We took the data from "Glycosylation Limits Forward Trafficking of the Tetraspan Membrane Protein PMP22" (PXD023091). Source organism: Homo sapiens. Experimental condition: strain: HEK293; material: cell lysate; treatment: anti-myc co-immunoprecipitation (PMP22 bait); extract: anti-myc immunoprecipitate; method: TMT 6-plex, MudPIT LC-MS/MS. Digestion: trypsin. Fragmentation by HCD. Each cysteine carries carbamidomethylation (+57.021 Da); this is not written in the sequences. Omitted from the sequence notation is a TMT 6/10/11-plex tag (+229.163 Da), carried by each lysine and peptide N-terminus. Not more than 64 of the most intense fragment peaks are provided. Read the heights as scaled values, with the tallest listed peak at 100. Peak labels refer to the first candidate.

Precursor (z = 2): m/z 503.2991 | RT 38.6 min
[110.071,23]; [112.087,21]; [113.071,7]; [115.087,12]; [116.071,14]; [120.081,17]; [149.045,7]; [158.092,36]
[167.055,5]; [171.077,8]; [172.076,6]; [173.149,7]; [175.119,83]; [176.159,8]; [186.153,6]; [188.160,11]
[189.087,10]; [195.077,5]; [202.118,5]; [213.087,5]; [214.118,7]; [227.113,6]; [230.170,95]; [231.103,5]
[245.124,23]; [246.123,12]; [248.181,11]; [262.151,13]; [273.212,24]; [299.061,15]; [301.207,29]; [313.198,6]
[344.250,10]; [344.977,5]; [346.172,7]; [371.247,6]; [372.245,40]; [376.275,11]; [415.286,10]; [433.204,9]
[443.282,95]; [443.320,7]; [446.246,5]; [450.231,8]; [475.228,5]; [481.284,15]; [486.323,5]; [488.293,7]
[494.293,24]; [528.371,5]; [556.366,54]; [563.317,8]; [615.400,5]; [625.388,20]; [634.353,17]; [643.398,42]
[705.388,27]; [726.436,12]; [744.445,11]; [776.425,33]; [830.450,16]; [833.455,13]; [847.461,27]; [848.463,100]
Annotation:
mz,ion
230.170,intact tag
443.282,b3
175.119,y1
556.366,b4
643.398,b5
372.245,b2
158.092,y1-NH3
301.207,b1
705.388,y7
273.212,a1
494.293,parent-H2O++
245.124,y2-NH3
112.087,imm(R-NH3)
625.388,b5-H2O
634.353,y6
262.151,y2
726.436,b6-H2O
744.445,b6
344.250,a2
415.286,a3
189.087,internal ST
433.204,y4-NH3
171.077,internal ST-H2O
563.317,y5
450.231,y4
346.172,y3-NH3
528.371,a4
615.400,a5
Possible identities:
1. AAAISTSR 99%
Mods: only the fixed ones; Chemical formula: C39[13C]4H77N12[15N]O14; Theoretical neutral mass: 1004.5817 Da; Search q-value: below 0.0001; Taxon: Homo sapiens; Precursor neutral mass: 1004.584 Da